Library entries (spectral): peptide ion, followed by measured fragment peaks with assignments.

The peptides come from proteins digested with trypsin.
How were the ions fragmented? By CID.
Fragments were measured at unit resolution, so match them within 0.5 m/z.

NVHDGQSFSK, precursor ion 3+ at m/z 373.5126
129.09  4% "y1-H2O"
130.12  5% "y1-NH3"
147.08  14% "y1"
199.17  5%
200.11  5%
227.17  5%
228.12  5%
233.18  5%
234.35  5%
260.21  7%
270.63  4%
309.13  18%
316.86  4%
317.86  12%
326.19  9% "b6^2"
333.01  5%
340.85  29%
341.86  5%
347.91  18%
350.49  9%
352.51  7%
353.77  5%
355.19  7%
356.25  51%
357.01  9%
361.85  100%
362.59  5%
364.31  52% "y3-NH3"
365.17  6% "y3-NH3 isotope"
381.25  7% "y3"
444.43  11% "y8-H2O^2"
453.35  23% "y8^2"
468.32  23% "y4"
484.30  9%
498.96  14%
501.32  4%
502.85  13% "y9^2"
507.91  43%
519.34  15%
542.94  8%
Assignment confidence: near certain